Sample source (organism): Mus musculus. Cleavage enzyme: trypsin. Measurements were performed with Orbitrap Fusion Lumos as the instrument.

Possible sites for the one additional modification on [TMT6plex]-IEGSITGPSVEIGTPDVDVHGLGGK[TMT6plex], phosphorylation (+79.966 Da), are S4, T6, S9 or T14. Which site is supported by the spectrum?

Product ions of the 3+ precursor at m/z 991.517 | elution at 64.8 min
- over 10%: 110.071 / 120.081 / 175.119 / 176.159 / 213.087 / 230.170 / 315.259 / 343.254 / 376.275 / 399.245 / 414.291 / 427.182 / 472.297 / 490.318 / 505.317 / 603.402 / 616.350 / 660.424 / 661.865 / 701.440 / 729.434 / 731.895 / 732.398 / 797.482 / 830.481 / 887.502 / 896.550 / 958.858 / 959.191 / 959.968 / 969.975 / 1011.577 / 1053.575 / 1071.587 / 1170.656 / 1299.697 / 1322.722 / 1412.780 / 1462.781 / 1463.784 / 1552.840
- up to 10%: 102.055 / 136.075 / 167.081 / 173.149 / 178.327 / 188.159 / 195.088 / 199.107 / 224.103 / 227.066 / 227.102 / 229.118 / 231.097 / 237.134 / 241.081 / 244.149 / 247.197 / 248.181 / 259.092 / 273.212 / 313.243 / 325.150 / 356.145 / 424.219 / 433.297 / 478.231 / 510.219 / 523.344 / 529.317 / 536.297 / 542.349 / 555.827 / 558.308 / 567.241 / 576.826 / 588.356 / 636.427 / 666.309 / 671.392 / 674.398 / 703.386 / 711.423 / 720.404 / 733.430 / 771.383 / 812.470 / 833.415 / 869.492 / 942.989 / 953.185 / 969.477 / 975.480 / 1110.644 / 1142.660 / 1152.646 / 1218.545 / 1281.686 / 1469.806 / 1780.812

The modification is on T14: [TMT6plex]-IEGSITGPSVEIGT[Phospho]PDVDVHGLGGK[TMT6plex]. What is seen for b9 at 1071.587, b10 at 1170.656 and b11 at 1299.697 fits T14 and does not fit S9. b6 at 830.481, b7 at 887.502 and b11 at 1299.697 will fit T14 but will not fit T6. The ions b5 at 729.434, b6 at 830.481 and b7 at 887.502 fit T14 and not S4.

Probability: 99%
Identified fragments:
ion	m/z
imm E	102.055
imm H	110.071
int HG	195.088
int PD	213.087
int VE	229.118
intact tag	230.170
int VH	237.134
a1	315.259
b1	343.254
y1	376.275
y6 2+	399.245
int PDVD	427.182
y2	433.297
b2	472.297
y3	490.318
b3	529.317
y9 2+	555.827
a4	588.356
y4	603.402
b4	616.350
y5	660.424
y11 2+	661.865
a5	701.440
y12-H3PO4 2+	703.386
b5-H2O	711.423
b5	729.434
y13-H3PO4 2+	731.895
y13-H3PO4 2+ isotope	732.398
y6	797.482
b6-H2O	812.470
b6	830.481
b7-H2O	869.492
b7	887.502
y7	896.550
p-H3PO4 3+	958.858
y8	1011.577
b9-H2O	1053.575
b9	1071.587
y9	1110.644
a10	1142.660
b10-H2O	1152.646
b10	1170.656
b11-H2O	1281.686
b11	1299.697
y11	1322.722
b12	1412.780
y13-H3PO4	1462.781
y13-H3PO4 isotope	1463.784
b13	1469.806
b14-H3PO4	1552.840